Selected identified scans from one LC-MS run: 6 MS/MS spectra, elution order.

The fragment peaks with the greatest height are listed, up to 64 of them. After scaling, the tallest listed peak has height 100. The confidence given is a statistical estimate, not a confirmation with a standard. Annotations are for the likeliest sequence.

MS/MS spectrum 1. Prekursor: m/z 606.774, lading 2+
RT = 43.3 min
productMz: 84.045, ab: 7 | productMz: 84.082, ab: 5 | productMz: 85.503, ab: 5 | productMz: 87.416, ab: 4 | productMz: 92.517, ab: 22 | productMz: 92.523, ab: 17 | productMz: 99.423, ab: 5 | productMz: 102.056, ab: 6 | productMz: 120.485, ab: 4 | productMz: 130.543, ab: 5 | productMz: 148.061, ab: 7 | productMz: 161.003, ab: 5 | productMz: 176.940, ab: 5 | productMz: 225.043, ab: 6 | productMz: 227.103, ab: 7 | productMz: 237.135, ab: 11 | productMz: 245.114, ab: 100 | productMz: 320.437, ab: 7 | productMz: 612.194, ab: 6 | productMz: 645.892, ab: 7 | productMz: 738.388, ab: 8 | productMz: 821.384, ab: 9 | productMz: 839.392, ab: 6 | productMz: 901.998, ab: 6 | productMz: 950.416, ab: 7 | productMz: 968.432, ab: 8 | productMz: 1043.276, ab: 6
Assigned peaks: 245.114 y2; 237.135 b2; 821.384 b8-18; 968.432 b9; 148.061 y1; 84.045 immonium E-18; 950.416 b9-18; 227.103 y2-18; 839.392 b8; 102.056 immonium E
Likeliest peptide: VHVSEEGTEPE
How sure: 90%
Next best: none
Modified residues: none

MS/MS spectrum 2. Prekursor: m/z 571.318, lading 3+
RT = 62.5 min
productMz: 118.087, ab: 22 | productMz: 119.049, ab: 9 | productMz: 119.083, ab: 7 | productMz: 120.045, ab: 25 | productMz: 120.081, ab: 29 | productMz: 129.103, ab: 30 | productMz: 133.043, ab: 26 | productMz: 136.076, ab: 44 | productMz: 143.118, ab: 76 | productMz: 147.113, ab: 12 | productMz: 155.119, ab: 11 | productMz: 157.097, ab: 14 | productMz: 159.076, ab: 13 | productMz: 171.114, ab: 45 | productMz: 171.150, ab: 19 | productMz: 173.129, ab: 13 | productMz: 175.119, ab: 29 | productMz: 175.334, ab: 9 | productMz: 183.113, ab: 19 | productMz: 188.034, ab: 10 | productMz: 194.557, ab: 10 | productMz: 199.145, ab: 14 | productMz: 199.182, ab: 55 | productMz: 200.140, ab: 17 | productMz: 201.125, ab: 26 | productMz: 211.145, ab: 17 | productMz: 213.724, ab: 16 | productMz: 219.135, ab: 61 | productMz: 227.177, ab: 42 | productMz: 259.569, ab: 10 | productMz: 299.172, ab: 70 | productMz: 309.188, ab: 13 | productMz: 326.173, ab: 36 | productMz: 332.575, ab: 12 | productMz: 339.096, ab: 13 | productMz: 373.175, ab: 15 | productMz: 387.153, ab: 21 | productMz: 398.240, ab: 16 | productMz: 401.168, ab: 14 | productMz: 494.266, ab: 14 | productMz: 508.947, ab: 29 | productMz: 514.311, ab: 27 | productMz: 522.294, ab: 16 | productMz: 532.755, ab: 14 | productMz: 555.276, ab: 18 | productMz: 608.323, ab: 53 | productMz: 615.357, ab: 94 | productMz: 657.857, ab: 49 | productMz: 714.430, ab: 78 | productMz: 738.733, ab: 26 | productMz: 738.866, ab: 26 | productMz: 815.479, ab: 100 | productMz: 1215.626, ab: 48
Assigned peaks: 815.479 y7; 615.357 y5; 714.430 y6; 143.118 a2; 299.172 b3; 608.323 y11(2+); 657.857 y12(2+); 1215.626 y11; 171.114 b2; 129.103 int VG-28; 175.119 y1; 514.311 y4; 201.125 int TV; 387.153 int VGDD; 183.113 int TV-18; 171.150 int VV-28; 398.240 b4; 522.294 y9(2+); 199.145 int VV; 401.168 int GDDL; 157.097 int VG; 173.129 int TV-28
Likeliest peptide: GIQVVGDDLTVTNPKR
How sure: 99%
Next best: none
Modified residues: none

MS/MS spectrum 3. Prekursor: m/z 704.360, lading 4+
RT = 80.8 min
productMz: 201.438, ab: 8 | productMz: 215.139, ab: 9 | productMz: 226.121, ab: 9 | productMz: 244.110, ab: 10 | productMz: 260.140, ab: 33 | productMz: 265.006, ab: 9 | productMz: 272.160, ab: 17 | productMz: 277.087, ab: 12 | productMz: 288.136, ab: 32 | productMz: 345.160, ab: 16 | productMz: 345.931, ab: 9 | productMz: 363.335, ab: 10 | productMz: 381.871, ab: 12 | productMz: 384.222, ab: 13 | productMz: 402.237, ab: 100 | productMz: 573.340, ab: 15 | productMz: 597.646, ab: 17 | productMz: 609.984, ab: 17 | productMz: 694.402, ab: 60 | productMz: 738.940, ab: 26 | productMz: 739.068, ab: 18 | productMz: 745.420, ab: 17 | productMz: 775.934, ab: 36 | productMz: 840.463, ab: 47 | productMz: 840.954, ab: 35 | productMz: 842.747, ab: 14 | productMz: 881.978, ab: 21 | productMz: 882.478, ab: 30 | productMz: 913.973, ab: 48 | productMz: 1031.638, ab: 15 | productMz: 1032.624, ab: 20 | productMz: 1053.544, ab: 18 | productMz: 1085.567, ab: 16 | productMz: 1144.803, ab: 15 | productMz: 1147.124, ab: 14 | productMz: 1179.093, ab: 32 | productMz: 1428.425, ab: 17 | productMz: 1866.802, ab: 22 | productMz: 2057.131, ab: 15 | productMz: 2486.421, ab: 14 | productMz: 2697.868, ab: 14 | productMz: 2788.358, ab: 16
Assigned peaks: 402.237 y4; 694.402 y12(2+); 913.973 y15(2+); 840.463 y14(2+); 775.934 y13(2+); 882.478 y15-64(2+) iso1; 881.978 y15-64(2+); 272.160 b3; 345.160 int TWG; 1085.567 y18(2+); 573.340 y10(2+); 1031.638 y9; 384.222 y4-18
Likeliest peptide: GITWGEETLM[+15.9949]EYLENPKKYIPGTK with an M+1 precursor
How sure: 90%
Next best: none
Modified residues: oxidation on M10

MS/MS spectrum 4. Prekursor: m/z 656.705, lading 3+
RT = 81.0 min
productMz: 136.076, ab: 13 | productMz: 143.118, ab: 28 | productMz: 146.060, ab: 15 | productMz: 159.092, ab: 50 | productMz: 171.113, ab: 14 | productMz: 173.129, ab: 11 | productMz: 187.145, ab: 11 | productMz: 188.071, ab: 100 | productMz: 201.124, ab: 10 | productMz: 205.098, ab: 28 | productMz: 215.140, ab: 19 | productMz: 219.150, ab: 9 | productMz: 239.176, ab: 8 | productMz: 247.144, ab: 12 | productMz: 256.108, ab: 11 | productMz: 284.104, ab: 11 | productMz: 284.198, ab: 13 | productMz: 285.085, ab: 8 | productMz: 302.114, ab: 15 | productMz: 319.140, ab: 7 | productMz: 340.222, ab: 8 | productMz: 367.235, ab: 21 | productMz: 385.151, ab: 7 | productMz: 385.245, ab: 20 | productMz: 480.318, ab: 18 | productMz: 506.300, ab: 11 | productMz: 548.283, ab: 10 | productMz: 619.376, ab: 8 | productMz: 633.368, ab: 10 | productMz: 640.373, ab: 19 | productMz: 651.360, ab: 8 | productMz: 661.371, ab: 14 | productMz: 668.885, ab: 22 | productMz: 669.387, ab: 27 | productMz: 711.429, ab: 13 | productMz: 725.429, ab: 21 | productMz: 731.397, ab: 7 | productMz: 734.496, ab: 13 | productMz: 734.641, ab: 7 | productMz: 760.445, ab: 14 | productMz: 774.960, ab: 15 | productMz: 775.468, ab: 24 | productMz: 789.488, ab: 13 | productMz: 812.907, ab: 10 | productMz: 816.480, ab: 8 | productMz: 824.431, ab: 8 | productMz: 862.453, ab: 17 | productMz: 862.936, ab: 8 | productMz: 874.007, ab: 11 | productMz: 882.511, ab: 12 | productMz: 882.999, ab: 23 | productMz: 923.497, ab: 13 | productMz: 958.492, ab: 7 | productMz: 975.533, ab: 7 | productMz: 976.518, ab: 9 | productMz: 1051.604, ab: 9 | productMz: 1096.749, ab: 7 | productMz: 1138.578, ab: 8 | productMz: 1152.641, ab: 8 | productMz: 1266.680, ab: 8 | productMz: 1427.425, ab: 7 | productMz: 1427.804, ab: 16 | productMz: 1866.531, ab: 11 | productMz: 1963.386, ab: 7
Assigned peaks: 159.092 immonium W; 205.098 y1; 143.118 a2; 775.468 b14(2+) iso1; 367.235 b4-18; 385.245 b4; 480.318 b5-18; 302.114 y2-17; 774.960 b14(2+); 171.113 b2; 789.488 b7; 136.076 immonium Y; 284.198 b3; 882.511 b16(2+); 506.300 int TLKY; 633.368 b11(2+); 816.480 b15-18(2+); 319.140 y2
Likeliest peptide: GILTLKYPIEHGIITNW
How sure: 99%
Next best: none
Modified residues: none

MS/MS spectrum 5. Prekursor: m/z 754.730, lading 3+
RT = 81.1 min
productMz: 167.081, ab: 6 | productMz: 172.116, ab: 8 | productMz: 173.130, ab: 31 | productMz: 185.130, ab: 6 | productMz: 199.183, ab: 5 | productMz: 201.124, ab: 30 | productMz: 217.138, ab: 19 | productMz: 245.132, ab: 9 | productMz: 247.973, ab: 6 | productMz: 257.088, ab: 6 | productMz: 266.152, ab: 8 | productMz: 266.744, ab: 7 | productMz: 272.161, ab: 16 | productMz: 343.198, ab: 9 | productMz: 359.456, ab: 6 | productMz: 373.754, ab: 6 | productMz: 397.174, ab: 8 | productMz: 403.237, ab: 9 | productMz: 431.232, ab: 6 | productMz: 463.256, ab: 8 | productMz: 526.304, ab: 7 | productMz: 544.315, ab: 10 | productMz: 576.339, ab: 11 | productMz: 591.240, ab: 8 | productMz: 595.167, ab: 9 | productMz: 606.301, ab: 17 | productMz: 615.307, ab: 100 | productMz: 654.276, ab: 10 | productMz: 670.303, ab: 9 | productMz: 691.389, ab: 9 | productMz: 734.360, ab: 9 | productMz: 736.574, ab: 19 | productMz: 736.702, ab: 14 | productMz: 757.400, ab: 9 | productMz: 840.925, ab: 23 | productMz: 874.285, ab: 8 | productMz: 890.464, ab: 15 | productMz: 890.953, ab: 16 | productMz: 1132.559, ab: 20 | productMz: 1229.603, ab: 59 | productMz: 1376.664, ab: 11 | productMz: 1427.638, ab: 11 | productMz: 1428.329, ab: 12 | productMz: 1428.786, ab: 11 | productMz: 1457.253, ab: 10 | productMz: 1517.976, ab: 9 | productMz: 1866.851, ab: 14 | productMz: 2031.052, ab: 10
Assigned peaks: 615.307 y12(2+); 1229.603 y12; 173.130 a2; 201.124 b2; 1132.559 y11; 606.301 y12-18(2+); 272.161 b3; 1376.664 y13; 576.339 y6; 544.315 int PSVFI; 654.276 int PPSDEQ; 691.389 int PSVFIF; 343.198 b4; 670.303 int PSDEQL; 397.174 int PPSD; 463.256 y5; 431.232 int PSVF
Likeliest peptide: TVAAPSVFIFPPSDEQLKSGTA
How sure: 90%
Next best: none
Modified residues: none

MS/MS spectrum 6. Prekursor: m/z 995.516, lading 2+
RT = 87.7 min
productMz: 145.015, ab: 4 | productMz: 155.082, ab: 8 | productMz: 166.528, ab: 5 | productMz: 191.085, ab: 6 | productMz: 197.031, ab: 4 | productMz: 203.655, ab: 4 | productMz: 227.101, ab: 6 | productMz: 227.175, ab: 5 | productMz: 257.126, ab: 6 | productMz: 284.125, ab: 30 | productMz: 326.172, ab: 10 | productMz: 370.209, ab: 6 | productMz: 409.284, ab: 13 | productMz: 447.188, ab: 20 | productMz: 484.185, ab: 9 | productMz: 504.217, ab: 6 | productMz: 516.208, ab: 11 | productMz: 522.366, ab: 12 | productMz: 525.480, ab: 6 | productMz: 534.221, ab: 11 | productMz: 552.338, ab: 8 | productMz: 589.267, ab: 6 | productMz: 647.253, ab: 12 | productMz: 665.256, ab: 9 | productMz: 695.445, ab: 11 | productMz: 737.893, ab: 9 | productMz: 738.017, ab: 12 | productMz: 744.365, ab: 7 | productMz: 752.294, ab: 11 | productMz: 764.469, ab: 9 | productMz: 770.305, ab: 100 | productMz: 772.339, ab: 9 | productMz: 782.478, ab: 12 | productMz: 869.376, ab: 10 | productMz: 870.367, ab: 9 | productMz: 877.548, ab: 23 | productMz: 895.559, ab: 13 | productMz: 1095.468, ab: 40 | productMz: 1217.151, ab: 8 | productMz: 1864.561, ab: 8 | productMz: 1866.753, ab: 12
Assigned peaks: 770.305 y7; 1095.468 y10; 284.125 int PGE; 877.548 b8-18; 447.188 int PGEY; 895.559 b8; 782.478 b7; 695.445 b6; 752.294 y7-18; 534.221 int PGEYS; 869.376 y8; 326.172 int PEV; 764.469 b7-18; 155.082 int PG; 257.126 int QQ; 370.209 int LQQ; 227.101 int PE; 227.175 b2
Likeliest peptide: LLLQQVSLPEVPGEYSMS
How sure: 90%
Next best: none
Modified residues: none

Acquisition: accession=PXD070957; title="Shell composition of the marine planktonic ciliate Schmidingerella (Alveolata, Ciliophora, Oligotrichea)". The sample: organism: Schmidingerella; strain: SPMC 176; material: shells; medium: artificial seawater with f/2 medium, fed Heterocapsa triquetra and Isochrysis galbana; extract: proteinase K then trypsin digest. Proteolysis: trypsin. Which instrument and fragmentation? Q Exactive and HCD.